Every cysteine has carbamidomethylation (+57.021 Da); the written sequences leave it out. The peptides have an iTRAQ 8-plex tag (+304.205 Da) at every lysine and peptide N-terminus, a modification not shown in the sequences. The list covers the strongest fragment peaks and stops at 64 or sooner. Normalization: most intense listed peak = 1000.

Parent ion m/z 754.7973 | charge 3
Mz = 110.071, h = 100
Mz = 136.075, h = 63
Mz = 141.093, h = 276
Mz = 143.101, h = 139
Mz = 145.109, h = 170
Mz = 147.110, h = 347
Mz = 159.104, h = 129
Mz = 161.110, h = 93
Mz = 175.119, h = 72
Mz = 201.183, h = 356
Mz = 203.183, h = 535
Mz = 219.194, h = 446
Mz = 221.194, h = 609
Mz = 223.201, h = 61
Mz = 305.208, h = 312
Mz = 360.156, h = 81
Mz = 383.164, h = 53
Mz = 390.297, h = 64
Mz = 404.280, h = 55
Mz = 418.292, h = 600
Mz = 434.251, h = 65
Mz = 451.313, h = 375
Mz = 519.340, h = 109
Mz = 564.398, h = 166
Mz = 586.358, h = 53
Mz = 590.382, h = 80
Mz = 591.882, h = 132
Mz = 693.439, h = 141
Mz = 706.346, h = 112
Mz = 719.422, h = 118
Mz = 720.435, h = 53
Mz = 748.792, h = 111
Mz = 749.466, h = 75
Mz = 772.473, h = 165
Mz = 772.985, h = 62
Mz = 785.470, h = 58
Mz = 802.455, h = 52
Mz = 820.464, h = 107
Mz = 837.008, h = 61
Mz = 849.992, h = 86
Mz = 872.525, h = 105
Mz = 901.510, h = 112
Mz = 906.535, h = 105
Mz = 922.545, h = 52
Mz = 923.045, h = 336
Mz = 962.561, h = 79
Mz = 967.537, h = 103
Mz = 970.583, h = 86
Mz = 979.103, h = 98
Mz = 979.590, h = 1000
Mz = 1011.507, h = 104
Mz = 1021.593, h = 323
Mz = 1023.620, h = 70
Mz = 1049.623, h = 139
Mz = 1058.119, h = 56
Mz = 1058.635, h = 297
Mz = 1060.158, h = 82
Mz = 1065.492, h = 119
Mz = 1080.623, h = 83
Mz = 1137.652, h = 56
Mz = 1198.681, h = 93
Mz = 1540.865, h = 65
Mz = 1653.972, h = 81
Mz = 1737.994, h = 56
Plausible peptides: {"LTAETFLGKEIK": "almost certain"}
Elemental formula: C83[13C]21H176N23[15N]3O28 | Precursor error: -2.7 ppm | Share of listed intensity explained: 34% | Organism: Phaeodactylum tricornutum
Fragment matches: 305.208 -> intact tag, 390.297 -> a1, 418.292 -> b1, 451.313 -> y1, 519.340 -> b2, 564.398 -> y2, 590.382 -> b3, 591.882 -> y5^2+, 693.439 -> y3, 719.422 -> b4, 748.792 -> p-H2O^3+, 772.473 -> y8^2+, 785.470 -> b9^2+, 802.455 -> b5-H2O, 820.464 -> b5, 837.008 -> y9^2+, 849.992 -> b10^2+, 872.525 -> y10^2+, 906.535 -> b11^2+, 923.045 -> y11^2+, 967.537 -> b6, 1080.623 -> b7, 1137.652 -> b8

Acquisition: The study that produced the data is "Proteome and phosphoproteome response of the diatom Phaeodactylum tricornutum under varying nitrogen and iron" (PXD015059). The sample was taken from Phaeodactylum tricornutum. Experimental condition: material: cells. The protease used was trypsin. The instrument in this experiment was LTQ Orbitrap Velos.